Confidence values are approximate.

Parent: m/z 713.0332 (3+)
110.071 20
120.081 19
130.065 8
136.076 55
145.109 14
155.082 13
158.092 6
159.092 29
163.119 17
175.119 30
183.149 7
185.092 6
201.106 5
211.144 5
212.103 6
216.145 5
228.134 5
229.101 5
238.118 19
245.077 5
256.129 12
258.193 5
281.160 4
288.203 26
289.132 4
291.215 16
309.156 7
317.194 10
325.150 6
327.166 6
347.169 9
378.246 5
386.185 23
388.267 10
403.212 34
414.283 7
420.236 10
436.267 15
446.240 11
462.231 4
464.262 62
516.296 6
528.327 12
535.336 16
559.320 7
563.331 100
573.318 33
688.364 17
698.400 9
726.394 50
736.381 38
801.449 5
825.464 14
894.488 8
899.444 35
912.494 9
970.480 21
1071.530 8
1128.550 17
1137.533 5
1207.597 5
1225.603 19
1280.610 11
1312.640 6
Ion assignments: 175.119 (y1+ +R), 403.212 (y3+ +PM), 516.296 (y4+ +I), 573.318 (y5+ +G), 736.381 (y6+ +Y), 899.444 (y7+ +Y), 970.480 (y8+ +A), 1071.530 (y9+ +T), 1128.550 (y10+ +G), 1225.603 (y11+ +P), 1312.640 (y12+ +S), 216.145 (b1+ +[iTRAQ4plex]-A), 317.194 (b2+ +T), 464.262 (b3+ +F), 563.331 (b4+ +V), 726.394 (b5+ +Y), 825.464 (b6+ +V), 912.494 (b7+ +S), 158.092 (y1-NH3+), 289.132 (y2-NH3+), 386.185 (y3-NH3+), 1207.597 (y11-H2O+), 894.488 (b7-H2O+), 436.267 (a3+), 535.336 (a4+), 698.400 (a5+), 155.082 (internal PG), 183.149 (internal IP-CO), 185.092 (internal SP), 201.106 (internal PM-CO), 211.144 (internal IP), 229.101 (internal PM), 238.118 (internal PGT-H2O), 256.129 (internal PGT), 327.166 (internal PGTA), 120.081 (F immonium), 136.076 (Y immonium), 145.109 (cleaved tag)
Match: [iTRAQ4plex]-ATFVYVSPGTAYYGIPMR, almost certain, 99%
Molecular formula: C98[13C]3H149N22[15N]O26S
Calculated monoisotopic mass: 2136.0836 Da
Error: -2.7 ppm
Intensity explained: 74%
Backbone bonds with an ion: 16 of 17
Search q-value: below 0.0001
Protein match: Transmembrane protein with metallophosphoesterase domain (Tmppe, D3Z286)
Residues: 414-431
Protein's organism: Mus musculus
Measured neutral mass: 2136.078 Da

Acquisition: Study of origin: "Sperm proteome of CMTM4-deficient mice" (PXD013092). The sample comes from Mus musculus. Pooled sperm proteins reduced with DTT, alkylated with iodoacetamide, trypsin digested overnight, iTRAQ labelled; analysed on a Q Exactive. Experimental condition: material: sperm; itraq mix: Cmtm4 knockout and wild type. Digestion: trypsin. MS used: Q Exactive.